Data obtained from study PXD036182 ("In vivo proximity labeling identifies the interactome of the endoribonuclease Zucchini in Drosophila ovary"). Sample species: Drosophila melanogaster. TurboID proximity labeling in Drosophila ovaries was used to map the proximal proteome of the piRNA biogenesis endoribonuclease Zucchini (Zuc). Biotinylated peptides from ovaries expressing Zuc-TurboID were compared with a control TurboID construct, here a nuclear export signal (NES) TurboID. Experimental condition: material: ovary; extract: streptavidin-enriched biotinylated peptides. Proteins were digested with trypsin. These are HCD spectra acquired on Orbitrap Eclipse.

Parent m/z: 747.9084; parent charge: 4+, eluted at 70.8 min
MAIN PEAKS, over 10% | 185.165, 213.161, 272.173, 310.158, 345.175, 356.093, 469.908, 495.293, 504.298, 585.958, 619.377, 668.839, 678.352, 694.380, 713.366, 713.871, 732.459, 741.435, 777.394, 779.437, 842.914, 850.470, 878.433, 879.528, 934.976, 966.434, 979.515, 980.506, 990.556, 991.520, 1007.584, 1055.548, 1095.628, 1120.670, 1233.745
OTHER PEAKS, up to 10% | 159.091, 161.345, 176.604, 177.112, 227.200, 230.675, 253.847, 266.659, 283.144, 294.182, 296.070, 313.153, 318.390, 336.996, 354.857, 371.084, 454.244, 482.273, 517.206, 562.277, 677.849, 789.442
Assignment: LRPDRVAMQDATAQMALLQFISSGLKK
Conf.: probable
Mods: none
Precursor error: -0.1 ppm
Share of listed intensity explained: 66%
Bonds covered: 11 of 26
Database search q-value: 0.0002
Taxon: Drosophila melanogaster
Measured neutral mass: 2987.604 Da
Assignments: 619.377 is y6, 732.459 is y7, 879.528 is y8, 1007.584 is y9, 504.298 is y9²⁺, 1120.670 is y10, 1233.745 is y11, 482.273 is b4, 677.849 is b12²⁺, 713.366 is b13²⁺, 777.394 is b14²⁺, 842.914 is b15²⁺, 562.277 is b15³⁺, 878.433 is b16²⁺, 585.958 is b16³⁺, 934.976 is b17²⁺, 991.520 is b18²⁺, 1055.548 is b19²⁺, 990.556 is y9-NH3, 495.293 is y9-H2O²⁺, 668.839 is b12-H2O²⁺, 345.175 is internal ISSG, 678.352 is b12²⁺ 13C, 713.871 is b13²⁺ 13C